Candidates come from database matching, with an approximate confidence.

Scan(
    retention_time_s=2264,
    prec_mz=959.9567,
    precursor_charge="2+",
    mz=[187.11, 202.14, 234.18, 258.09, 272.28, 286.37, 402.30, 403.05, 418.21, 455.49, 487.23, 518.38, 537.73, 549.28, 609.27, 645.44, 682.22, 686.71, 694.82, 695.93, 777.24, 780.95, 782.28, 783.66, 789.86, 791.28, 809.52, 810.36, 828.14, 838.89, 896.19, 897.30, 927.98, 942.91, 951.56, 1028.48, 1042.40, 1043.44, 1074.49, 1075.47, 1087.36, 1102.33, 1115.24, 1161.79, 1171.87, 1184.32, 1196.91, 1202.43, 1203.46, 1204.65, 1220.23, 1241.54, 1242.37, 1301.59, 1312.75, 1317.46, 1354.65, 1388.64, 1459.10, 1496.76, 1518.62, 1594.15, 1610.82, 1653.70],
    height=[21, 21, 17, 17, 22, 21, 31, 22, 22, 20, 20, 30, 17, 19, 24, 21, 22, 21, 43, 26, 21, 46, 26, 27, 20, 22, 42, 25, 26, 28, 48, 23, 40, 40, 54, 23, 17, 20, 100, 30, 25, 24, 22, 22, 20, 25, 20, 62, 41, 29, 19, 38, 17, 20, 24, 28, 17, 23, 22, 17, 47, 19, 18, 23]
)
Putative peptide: LSNSESVQHQMEFLNR (high)
Precursor mass error: -0.8 ppm
Bond coverage: 7 of 15
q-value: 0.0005
Neutral mass: 1917.899 Da
Ion assignments:
m/z 402.30: y3 or b4
m/z 537.73: y8++
m/z 549.28: y4
m/z 694.82: y11++
m/z 809.52: y6
m/z 810.36: y6 M+1
m/z 1074.49: y8
m/z 1075.47: y8 M+1
m/z 1202.43: y9
m/z 1203.46: y9 M+1
m/z 1241.54: b11
m/z 1242.37: b11 M+1
m/z 1301.59: y10
m/z 1388.64: y11

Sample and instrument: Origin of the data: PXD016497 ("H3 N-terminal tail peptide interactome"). In terms of species, the sample is from Xenopus laevis. Experimental condition: material: egg extract; extract: biotinylated H3.3 N-terminal tail peptide pull-down, streptavidin beads. The proteins had been digested by trypsin. The peptide ions were fragmented by HCD; the mass spectrometer was Orbitrap Fusion. Fragment m/z values are accurate only to about 0.5.